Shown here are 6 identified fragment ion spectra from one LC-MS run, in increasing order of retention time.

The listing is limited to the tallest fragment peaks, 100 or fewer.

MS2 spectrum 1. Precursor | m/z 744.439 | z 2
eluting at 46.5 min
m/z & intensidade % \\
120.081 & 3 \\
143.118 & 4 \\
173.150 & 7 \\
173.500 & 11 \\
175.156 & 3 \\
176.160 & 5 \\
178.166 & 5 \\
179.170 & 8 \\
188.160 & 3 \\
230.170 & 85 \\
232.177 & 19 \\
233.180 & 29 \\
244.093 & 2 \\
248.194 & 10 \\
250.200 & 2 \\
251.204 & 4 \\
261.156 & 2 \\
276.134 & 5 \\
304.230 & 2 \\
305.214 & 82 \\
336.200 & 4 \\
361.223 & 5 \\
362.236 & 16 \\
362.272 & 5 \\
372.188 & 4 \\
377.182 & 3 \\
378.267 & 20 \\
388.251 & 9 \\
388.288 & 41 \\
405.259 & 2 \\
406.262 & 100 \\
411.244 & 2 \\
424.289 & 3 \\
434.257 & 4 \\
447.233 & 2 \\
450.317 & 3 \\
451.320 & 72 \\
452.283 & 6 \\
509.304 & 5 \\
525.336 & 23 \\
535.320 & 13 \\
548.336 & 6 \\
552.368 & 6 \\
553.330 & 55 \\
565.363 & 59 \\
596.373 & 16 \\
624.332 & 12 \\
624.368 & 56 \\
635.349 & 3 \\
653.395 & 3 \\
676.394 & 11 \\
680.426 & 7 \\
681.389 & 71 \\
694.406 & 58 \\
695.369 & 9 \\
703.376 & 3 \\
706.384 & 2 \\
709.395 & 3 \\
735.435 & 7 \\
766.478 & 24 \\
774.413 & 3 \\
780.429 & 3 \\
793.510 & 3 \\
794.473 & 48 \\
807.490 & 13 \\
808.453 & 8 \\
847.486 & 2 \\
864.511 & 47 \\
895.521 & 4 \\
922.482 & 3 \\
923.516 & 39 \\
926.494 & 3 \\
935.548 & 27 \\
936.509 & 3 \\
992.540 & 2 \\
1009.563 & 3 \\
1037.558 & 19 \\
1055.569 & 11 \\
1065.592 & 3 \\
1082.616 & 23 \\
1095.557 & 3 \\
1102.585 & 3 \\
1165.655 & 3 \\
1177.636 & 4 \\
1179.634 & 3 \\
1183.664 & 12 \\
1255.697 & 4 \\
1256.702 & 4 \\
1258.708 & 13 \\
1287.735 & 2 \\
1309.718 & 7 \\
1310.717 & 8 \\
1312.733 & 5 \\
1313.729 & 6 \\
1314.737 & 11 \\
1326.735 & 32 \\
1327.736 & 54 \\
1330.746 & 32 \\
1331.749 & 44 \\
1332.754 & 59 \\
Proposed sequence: [TMTpro]-FGDAIQTK[TMTpro]
Confidence in the match: good, 90%
Modifications: a TMTpro tag on the N-terminus and a TMTpro tag on K8
Molecular formula: C55[13C]14H112N12[15N]4O19
Neutral mass: 1486.863 Da
Peak identities: {"y_1": 451.320, "y_2": 552.368, "y_3": 680.426, "y_4": 793.510, "b_1": 452.283, "b_2": 509.304, "b_3": 624.332, "b_4": 695.369, "b_5": 808.453, "b_6": 936.509, "b_7": 1037.558, "y_4-H2O^2": 388.251, "a_1": 424.289, "a_7": 1009.563, "p-H2O^2": 735.435, "imm F": 120.081, "tag ion": 305.214}

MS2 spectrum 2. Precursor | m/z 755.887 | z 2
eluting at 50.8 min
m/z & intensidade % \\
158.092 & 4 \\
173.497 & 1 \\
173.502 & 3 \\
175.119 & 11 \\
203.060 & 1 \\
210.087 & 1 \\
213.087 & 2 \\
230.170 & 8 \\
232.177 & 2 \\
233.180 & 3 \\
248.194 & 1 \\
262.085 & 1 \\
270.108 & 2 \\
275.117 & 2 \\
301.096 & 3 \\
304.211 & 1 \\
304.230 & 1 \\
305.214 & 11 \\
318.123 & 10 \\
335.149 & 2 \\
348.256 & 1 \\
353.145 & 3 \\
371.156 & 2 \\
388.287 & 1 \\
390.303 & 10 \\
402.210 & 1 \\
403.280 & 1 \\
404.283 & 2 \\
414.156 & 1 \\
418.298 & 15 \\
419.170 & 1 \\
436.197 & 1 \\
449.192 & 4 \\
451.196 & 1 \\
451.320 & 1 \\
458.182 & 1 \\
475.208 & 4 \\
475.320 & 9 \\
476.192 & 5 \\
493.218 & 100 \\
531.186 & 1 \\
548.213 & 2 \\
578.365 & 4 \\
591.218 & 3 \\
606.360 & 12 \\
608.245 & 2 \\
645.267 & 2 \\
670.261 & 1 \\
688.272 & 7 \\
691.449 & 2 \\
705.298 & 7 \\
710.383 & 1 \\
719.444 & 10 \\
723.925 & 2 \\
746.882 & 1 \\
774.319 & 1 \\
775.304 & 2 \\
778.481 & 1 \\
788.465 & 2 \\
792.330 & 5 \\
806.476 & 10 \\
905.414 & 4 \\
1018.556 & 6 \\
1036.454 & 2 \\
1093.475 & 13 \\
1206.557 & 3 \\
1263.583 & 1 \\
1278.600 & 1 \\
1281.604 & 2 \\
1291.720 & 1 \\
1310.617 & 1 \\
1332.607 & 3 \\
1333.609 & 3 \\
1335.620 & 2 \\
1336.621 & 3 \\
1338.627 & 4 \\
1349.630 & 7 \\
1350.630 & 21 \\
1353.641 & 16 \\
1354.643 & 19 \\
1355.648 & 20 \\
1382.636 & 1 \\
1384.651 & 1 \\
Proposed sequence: [TMTpro]-LGMLSPDGTC[Carbamidomethyl]R
Confidence in the match: firm, 99%
Modifications: a TMTpro tag on the N-terminus and carbamidomethylation on C10
Molecular formula: C56[13C]7H108N16[15N]2O20S2
Neutral mass: 1509.759 Da
Peak identities: {"y_1": 175.119, "y_2": 335.149, "y_3": 436.197, "y_4": 493.218, "y_5": 608.245, "y_6": 705.298, "y_7": 792.330, "y_8": 905.414, "y_9": 1036.454, "y_10": 1093.475, "b_1": 418.298, "b_2": 475.320, "b_3": 606.360, "b_4": 719.444, "b_5": 806.476, "b_7": 1018.556, "y_1-NH3": 158.092, "y_2-NH3": 318.123, "y_3-NH3": 419.170, "y_4-H2O": 475.208, "y_4-NH3": 476.192, "y_5-NH3": 591.218, "y_6-NH3": 688.272, "y_7-H2O": 774.319, "y_7-NH3": 775.304, "b_5-H2O": 788.465, "a_1": 390.303, "a_3": 578.365, "a_4": 691.449, "a_5": 778.481, "p-H2O^2": 746.882, "int PD": 213.087, "int TC[Carbamidomethyl]": 262.085, "int PDG": 270.108, "int PDGT": 371.156, "int PDGTC[Carbamidomethyl]": 531.186, "tag ion": 305.214}

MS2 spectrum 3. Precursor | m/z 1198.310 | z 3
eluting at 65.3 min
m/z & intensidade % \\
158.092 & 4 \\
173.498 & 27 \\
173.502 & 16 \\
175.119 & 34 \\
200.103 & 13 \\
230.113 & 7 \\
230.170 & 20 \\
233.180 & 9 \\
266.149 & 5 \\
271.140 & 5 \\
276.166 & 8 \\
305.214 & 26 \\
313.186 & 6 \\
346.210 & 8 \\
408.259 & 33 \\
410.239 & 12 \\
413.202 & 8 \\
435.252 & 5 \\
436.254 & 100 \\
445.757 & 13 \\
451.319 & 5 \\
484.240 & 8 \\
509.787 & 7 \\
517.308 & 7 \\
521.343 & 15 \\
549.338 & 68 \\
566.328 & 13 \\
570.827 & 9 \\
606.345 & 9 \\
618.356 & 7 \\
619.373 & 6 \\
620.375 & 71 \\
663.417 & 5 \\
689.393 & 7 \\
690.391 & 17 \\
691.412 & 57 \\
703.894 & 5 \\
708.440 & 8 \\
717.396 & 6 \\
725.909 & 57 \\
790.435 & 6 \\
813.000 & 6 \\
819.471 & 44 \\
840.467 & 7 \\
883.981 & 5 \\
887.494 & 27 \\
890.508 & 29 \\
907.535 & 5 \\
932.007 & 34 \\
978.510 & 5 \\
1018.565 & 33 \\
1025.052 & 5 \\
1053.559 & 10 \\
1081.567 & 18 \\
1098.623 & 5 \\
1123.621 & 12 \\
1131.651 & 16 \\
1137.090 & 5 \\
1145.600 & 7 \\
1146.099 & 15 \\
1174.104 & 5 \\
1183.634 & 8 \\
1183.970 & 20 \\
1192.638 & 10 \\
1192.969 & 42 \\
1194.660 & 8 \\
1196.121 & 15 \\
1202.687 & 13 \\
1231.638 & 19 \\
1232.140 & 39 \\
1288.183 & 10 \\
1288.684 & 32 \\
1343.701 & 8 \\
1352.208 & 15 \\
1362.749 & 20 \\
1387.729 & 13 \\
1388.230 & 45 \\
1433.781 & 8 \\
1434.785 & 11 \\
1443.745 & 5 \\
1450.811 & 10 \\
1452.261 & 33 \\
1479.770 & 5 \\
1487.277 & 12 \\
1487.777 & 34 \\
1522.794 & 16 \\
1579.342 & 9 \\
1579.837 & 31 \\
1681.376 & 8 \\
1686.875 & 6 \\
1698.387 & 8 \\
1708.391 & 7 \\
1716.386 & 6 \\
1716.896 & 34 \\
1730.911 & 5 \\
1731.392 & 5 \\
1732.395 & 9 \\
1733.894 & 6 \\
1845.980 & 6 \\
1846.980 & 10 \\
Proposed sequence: [TMTpro]-MLAAQAQLATQGGGQPSVEAPAAPRPTATQLTR
Confidence in the match: firm, 99%
Modifications: a TMTpro tag on the N-terminus
Molecular formula: C147[13C]7H259N45[15N]2O49S
Neutral mass: 3591.908 Da
Peak identities: {"y_1": 175.119, "y_2": 276.166, "y_4": 517.308, "y_5": 618.356, "y_6": 689.393, "y_7": 790.435, "y_8": 887.494, "y_10^2": 570.827, "y_11^2": 606.345, "y_13^2": 690.391, "y_14": 1450.811, "y_14^2": 725.909, "y_18^2": 932.007, "y_22^2": 1081.567, "y_23^2": 1145.600, "y_24^2": 1196.121, "y_25^2": 1231.638, "y_26^2": 1288.183, "y_27^2": 1352.208, "y_28^2": 1387.729, "y_30^2": 1487.277, "y_31^2": 1522.794, "y_32^2": 1579.342, "b_1": 436.254, "b_2": 549.338, "b_3": 620.375, "b_4": 691.412, "b_5": 819.471, "b_6": 890.508, "b_7": 1018.565, "b_8": 1131.651, "b_9": 1202.687, "b_15": 1730.911, "y_1-NH3": 158.092, "y_10-NH3": 1123.621, "y_11-NH3": 1194.660, "y_13-NH3": 1362.749, "y_14-NH3": 1433.781, "y_14-NH3^2": 717.396, "y_18-NH3": 1845.980, "y_23-NH3^2": 1137.090, "y_27-NH3^2": 1343.701, "b_28-NH3^2": 1479.770, "a_1": 408.259, "a_2": 521.343, "a_4": 663.417, "p-NH3^3": 1192.638, "int AQ": 200.103, "int TQ": 230.113, "int AAQ": 271.140, "int AQL": 313.186, "int PSVE": 413.202, "int PSVEA": 484.240, "tag ion": 305.214, "y_23^2+i": 1146.099, "p-NH3^3+i": 1192.969, "y_25^2+i": 1232.140, "y_14-NH3+i": 1434.785, "y_30^2+i": 1487.777, "y_32^2+i": 1579.837, "y_18-NH3+i": 1846.980}

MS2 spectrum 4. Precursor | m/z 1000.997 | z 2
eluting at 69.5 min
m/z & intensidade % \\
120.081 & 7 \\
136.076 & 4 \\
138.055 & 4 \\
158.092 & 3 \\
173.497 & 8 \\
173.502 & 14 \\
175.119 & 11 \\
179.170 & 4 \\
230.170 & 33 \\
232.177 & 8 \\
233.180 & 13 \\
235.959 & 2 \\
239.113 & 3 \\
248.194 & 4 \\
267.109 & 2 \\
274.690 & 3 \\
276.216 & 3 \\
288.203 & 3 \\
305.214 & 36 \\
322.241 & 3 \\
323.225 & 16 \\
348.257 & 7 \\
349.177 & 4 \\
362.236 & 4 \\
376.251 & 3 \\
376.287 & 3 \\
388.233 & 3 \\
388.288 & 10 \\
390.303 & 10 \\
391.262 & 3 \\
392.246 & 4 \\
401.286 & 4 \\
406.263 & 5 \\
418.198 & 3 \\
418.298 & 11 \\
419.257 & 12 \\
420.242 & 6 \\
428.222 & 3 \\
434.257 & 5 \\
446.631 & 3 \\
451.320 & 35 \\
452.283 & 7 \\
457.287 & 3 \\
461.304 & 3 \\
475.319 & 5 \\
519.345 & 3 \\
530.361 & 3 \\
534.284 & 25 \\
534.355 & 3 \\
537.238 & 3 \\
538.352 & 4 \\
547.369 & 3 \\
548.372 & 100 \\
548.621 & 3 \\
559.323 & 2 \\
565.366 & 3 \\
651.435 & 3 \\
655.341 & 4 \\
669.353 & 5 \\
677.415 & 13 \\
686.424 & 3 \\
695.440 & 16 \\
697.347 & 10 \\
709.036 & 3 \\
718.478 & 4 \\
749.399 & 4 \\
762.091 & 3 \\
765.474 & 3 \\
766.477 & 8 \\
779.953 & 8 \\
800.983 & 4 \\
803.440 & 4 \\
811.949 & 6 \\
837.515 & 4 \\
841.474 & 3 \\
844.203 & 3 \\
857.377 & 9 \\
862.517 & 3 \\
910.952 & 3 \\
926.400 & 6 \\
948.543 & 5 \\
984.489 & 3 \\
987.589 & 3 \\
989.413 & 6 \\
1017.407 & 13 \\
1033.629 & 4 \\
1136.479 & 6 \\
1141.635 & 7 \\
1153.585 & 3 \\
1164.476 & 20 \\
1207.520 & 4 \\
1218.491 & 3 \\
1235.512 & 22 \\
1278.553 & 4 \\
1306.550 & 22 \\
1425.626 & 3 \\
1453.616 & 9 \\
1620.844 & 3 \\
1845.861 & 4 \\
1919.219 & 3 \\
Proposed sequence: [TMTpro]-NDYC[Carbamidomethyl]C[Carbamidomethyl]FAAFPK[TMTpro]
Confidence in the match: firm, 99%
Modifications: a TMTpro tag on the N-terminus, carbamidomethylation on C4, carbamidomethylation on C5 and a TMTpro tag on K11
Molecular formula: C78[13C]14H135N17[15N]4O24S2
Neutral mass: 1999.979 Da
Peak identities: {"y_1": 451.320, "y_2": 548.372, "y_3": 695.440, "y_4": 766.477, "y_5": 837.515, "b_1": 419.257, "b_2": 534.284, "b_3": 697.347, "b_4": 857.377, "b_5": 1017.407, "b_6": 1164.476, "b_7": 1235.512, "b_8": 1306.550, "b_9": 1453.616, "y_2-H2O": 530.361, "b_7-NH3": 1218.491, "a_1": 391.262, "a_3": 669.353, "a_5": 989.413, "a_6": 1136.479, "a_7": 1207.520, "a_8": 1278.553, "a_9": 1425.626, "imm F": 120.081, "imm Y": 136.076, "tag ion": 305.214}

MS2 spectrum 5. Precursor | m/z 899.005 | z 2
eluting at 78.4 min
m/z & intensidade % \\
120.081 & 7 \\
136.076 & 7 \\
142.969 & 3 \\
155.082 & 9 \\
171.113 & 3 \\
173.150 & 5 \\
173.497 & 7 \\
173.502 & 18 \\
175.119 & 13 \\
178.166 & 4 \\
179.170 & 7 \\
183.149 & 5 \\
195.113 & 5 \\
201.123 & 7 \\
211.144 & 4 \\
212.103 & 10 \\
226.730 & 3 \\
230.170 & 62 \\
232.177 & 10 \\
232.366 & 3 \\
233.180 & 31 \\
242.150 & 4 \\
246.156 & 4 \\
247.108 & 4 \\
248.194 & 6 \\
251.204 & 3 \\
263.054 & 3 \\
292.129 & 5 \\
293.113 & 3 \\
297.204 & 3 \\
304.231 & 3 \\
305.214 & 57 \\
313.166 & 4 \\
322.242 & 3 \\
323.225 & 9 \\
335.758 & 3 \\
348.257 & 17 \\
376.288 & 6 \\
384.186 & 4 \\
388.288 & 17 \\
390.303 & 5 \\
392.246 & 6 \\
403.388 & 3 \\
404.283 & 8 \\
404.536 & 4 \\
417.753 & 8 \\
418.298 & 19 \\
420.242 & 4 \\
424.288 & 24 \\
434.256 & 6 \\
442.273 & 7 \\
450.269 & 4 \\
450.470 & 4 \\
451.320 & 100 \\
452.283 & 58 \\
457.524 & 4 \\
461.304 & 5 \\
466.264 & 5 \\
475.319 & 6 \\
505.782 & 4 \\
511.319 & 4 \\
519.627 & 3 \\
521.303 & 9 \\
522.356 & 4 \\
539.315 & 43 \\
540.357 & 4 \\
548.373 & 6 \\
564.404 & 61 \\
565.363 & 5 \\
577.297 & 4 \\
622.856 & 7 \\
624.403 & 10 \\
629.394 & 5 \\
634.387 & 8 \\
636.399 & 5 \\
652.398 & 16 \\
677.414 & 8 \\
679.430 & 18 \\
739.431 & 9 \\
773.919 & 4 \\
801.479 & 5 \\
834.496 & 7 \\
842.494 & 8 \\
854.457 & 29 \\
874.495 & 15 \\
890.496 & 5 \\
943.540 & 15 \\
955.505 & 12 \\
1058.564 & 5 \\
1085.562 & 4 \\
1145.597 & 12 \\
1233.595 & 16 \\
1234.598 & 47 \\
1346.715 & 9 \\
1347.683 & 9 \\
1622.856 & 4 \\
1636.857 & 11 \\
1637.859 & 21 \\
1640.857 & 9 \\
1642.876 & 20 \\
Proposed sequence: [TMTpro]-FSISDTYDLK[TMTpro]
Confidence in the match: good, 90%
Modifications: a TMTpro tag on the N-terminus and a TMTpro tag on K10
Molecular formula: C70[13C]14H131N13[15N]4O25
Neutral mass: 1795.995 Da
Peak identities: {"y_1": 451.320, "y_2": 564.404, "y_3": 679.430, "y_4": 842.494, "y_5": 943.540, "y_6": 1058.564, "y_7": 1145.597, "b_1": 452.283, "b_2": 539.315, "b_3": 652.398, "b_4": 739.431, "b_5": 854.457, "b_6": 955.505, "b_8": 1233.595, "b_2-H2O": 521.303, "b_3-H2O": 634.387, "a_1": 424.288, "a_2": 511.319, "a_3": 624.403, "int SI": 201.123, "imm F": 120.081, "imm Y": 136.076, "tag ion": 305.214}

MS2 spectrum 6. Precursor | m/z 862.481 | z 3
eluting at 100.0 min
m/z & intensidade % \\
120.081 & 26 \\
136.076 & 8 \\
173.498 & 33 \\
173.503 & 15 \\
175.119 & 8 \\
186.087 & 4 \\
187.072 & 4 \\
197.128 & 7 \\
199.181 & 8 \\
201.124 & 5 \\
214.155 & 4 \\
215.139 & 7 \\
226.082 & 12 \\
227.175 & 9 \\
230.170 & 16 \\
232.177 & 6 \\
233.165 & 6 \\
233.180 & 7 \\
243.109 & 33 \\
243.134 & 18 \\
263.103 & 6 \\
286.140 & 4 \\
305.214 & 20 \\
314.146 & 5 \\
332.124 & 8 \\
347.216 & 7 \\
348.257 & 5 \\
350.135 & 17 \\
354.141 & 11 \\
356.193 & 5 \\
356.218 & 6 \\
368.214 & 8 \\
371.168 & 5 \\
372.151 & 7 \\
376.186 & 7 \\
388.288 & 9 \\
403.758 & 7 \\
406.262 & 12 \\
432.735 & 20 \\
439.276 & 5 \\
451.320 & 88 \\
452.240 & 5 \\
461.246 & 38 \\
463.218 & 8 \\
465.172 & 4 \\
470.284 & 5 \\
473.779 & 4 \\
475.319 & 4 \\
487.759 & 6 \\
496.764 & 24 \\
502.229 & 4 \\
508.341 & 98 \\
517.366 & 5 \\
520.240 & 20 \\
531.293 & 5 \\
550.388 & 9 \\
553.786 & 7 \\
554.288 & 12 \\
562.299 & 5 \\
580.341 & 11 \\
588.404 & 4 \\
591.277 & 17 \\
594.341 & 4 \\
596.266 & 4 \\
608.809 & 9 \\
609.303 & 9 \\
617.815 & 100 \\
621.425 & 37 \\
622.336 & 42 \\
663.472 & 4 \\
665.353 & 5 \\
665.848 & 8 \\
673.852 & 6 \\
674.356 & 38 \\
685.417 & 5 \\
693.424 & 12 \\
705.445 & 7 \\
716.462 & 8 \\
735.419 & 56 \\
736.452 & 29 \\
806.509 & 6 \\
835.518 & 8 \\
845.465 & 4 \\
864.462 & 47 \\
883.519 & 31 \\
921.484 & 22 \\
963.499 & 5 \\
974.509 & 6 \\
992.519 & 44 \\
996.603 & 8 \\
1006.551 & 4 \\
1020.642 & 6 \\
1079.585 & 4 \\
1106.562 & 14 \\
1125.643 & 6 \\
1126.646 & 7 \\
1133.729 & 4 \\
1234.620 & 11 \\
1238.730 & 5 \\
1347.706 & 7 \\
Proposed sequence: [TMTpro]-TSEIEGANQLLELFDLGK[TMTpro]
Confidence in the match: firm, 99%
Modifications: a TMTpro tag on the N-terminus and a TMTpro tag on K18
Molecular formula: C103[13C]14H191N23[15N]4O37
Neutral mass: 2584.421 Da
Peak identities: {"y_1": 451.320, "y_2": 508.341, "y_3": 621.425, "y_4": 736.452, "y_5": 883.519, "y_6": 996.603, "y_7": 1125.643, "y_8": 1238.730, "b_1": 406.262, "b_3": 622.336, "b_4": 735.419, "b_5": 864.462, "b_6": 921.484, "b_7": 992.519, "b_8": 1106.562, "b_9": 1234.620, "b_10": 1347.706, "b_7-H2O": 974.509, "a_3": 594.341, "int AN": 186.087, "int EG": 187.072, "int LL-CO": 199.181, "int EI-CO": 215.139, "int LL": 227.175, "int NQ": 243.109, "int EI": 243.134, "int FD": 263.103, "int DLG": 286.140, "int ANQ": 314.146, "int NQL": 356.193, "int LLE": 356.218, "int GANQ": 371.168, "int EGAN": 372.151, "int LFD": 376.186, "imm F": 120.081, "tag ion": 305.214, "y_7+i": 1126.646}

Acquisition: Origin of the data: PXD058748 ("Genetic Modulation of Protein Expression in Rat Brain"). The sample analysed here came from Rattus norvegicus. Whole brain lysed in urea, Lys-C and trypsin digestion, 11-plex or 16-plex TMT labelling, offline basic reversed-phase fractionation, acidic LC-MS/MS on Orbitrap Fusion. Cleaved with trypsin. The spectra come from Orbitrap Fusion, and fragmentation was by HCD.